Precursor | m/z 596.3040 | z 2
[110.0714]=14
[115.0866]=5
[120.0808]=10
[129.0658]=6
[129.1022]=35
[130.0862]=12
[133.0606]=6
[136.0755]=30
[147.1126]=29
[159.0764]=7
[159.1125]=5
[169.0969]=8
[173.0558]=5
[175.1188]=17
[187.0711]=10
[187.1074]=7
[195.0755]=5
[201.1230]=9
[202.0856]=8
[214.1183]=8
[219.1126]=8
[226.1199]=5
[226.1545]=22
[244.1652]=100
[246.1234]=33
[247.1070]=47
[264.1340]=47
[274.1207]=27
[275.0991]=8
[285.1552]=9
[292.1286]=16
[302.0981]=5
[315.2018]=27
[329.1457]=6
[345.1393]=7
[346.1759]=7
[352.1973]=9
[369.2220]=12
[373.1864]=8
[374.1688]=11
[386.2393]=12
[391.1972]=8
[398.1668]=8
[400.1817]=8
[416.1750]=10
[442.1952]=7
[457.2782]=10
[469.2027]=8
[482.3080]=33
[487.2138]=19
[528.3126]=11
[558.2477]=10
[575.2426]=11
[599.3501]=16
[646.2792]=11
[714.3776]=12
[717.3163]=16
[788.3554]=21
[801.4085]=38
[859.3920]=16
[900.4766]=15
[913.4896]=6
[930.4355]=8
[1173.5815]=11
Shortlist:
  QYVSDAAAAAPK (99%)
Mods: none
Elemental formula: C52H82N14O18
Calculated monoisotopic mass: 1190.5932 Da
Error: +0.2 ppm
Bond coverage: 10 of 11
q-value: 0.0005
Precursor neutral mass: 1190.593 Da
Order taken from the database: Q1-Y2
Ions assigned:
244.1652,y2
264.1340,a2
801.4085,y9
129.1022,y1-H2O
136.0755,imm(Y)
147.1126,y1
274.1207,b2-H2O
315.2018,y3
226.1545,y2-H2O
788.3554,b8-H2O
717.3163,b7-H2O
292.1286,b2
859.3920,b9-H2O
599.3501,y7
900.4766,y10
714.3776,y8
130.0862,y1-NH3
386.2393,y4
575.2426,b5-H2O
374.1688,b3-NH3
646.2792,b6-H2O
528.3126,y6
457.2782,y5
187.0711,DA internal
285.1552,AAAA internal
275.0991,b2-NH3
214.1183,AAA internal
169.0969,AP internal
391.1972,b3
373.1864,b3-H2O
930.4355,b10-H2O
187.1074,VS internal
345.1393,SDAA internal
159.0764,DA-CO internal
329.1457,DAAA internal
159.1125,VS-CO internal

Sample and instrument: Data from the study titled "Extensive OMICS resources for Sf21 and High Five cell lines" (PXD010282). The study's record names Spodoptera frugiperda and Trichoplusia ni. Sample details: strain: Sf21; material: cells; extract: tryptic peptides, high pH reversed-phase prefractionated; method: MaxQuant Andromeda peak list, HCD FTMS. Protease: trypsin. Processing: isotope clusters collapsed and converted to charge 1; other peaks left as measured.